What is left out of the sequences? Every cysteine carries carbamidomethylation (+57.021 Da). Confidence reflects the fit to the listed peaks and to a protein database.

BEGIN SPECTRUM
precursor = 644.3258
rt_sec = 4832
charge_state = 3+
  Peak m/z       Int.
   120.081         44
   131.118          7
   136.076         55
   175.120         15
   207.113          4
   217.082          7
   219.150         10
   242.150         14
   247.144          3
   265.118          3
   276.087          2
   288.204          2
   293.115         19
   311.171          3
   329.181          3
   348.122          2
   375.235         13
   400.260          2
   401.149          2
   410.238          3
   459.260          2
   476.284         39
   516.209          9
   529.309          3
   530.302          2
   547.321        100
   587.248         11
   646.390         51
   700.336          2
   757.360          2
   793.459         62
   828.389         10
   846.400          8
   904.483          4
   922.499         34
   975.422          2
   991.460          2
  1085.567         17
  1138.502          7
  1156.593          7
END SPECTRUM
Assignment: LQSVSEMAYEFVATSLR
Confidence: high
PTMs: none | Molecular formula: C85H135N21O28S | Protein's organism: Brucella abortus
Labelled peaks: Imm-F (120.08), Imm-Y (136.08), y1 (175.12), internal SE (217.08), internal FV-CO (219.15), b2 (242.15), internal FV (247.14), internal YE-CO (265.12), y2 (288.20), internal YE (293.12), b3-H2O (311.17), b3 (329.18), internal SEM (348.12), y3 (375.24), b4-H2O (410.24), y4-NH3 (459.26), y4 (476.28), y5-H2O (529.31), y5 (547.32), y6 (646.39), y12-NH3 2+ (700.34), b7-H2O (757.36), y7 (793.46), b8-H2O (828.39), b8 (846.40), y8-H2O (904.48), y8 (922.50), b9-H2O (991.46), y9 (1085.57), b10 (1138.50), y10 (1156.59)

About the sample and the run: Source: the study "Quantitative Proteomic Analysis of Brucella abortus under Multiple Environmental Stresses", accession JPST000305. Taxonomy: Brucella abortus. Recorded for this sample: strain: 104-M; material: cells. enzyme=trypsin. Instrument = Q Exactive.